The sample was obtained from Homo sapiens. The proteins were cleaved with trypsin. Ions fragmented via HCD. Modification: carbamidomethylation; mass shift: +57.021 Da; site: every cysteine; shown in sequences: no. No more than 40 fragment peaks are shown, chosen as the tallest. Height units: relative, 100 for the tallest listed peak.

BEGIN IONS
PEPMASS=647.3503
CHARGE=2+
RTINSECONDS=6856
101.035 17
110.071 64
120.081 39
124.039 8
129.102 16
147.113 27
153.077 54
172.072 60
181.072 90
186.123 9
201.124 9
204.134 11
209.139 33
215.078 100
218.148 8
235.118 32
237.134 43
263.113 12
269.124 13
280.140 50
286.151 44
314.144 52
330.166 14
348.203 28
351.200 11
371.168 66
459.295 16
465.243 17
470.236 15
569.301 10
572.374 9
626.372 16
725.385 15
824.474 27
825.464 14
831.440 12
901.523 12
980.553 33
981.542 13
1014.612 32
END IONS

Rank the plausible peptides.
* [Carbamyl]-GNVGVVLFNFGK [0.99]

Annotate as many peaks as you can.
147.113 [y1]; 204.134 [y2]; 351.200 [y3]; 465.243 [y4]; 725.385 [y6]; 824.474 [y7]; 980.553 [y9]; 101.035 [b1]; 215.078 [b2]; 314.144 [b3]; 371.168 [b4]; 470.236 [b5]; 569.301 [b6]; 129.102 [y1-18]; 186.123 [y2-18]; 286.151 [a3]; 459.295 [int(VVLF)]; 120.081 [imm(F)]

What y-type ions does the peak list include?
y1, y2, y3, y4, y6, y7 and y9.